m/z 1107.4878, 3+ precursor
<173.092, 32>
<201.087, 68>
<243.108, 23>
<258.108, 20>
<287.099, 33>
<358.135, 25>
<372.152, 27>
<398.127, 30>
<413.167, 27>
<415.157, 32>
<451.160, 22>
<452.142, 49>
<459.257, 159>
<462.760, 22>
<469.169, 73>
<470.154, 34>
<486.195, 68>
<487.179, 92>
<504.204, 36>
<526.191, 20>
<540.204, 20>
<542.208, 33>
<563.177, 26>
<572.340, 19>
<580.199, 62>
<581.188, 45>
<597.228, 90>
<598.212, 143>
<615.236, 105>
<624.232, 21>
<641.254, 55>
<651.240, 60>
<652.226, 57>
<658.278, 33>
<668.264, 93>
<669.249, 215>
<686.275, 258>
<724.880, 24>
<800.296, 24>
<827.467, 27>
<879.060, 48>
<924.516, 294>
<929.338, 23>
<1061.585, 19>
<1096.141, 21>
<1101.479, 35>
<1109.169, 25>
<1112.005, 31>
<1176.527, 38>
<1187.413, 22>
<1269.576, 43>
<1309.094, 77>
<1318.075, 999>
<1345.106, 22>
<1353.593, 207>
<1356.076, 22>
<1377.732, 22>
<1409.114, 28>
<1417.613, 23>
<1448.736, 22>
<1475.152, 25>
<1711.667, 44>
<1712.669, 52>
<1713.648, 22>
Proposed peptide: AEGNN(+0.98)QAPGEEEEEEEEATNTHPPASLPSQK 95%; alternatively AEGNNQ(+0.98)APGEEEEEEEEATNTHPPASLPSQK 5%
Modified residues: deamidation on N5
Chemical formula: C135H206N38O60
Calculated monoisotopic mass: 3319.4236 Da
Mass error: +5.4 ppm
Matched intensity: 78%
Cleavages seen: 14 of 30
Source protein: Chromogranin-A (CHGA, P10645)
Observed mass: 3319.442 Da
Interpreted peaks for the first candidate: a2 (173.092), b2 (201.087), b3 (258.108), int. GNN(+0.98) (287.099), int. NN(+0.98)Q (358.135), b4 (372.152), int. PGEE (413.167), int. GNN(+0.98)Q (415.157), y4 (459.257), y9(2+) (462.760), b5-H2O (469.169), b5-NH3 (470.154), b5 (487.179), int. PGEEE (542.208), y5 (572.340), b6-H2O (597.228), b6-NH3 (598.212), b6 (615.236), a7 (658.278), b7-H2O (668.264), b7-NH3 (669.249), b7 (686.275), y14(2+) (724.880), y8 (827.467), y9 (924.516), y10 (1061.585), parent-H2O(3+) (1101.479), y20(2+) (1112.005), y21(2+) (1176.527), y24-H2O(2+) (1309.094), y24(2+) (1318.075), y25-NH3(2+) (1345.106), y25(2+) (1353.593), y26-NH3(2+) (1409.114), y14 (1448.736), y27(2+) (1475.152)

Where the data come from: The sample is from Homo sapiens. Experimental condition: material: prostate tissue (FFPE radical prostatectomy); extract: whole cell protein extract, SAX fractionated; method: Super-SILAC spike-in reference, Q Exactive. The protease used was trypsin. Method used for fragmentation: HCD.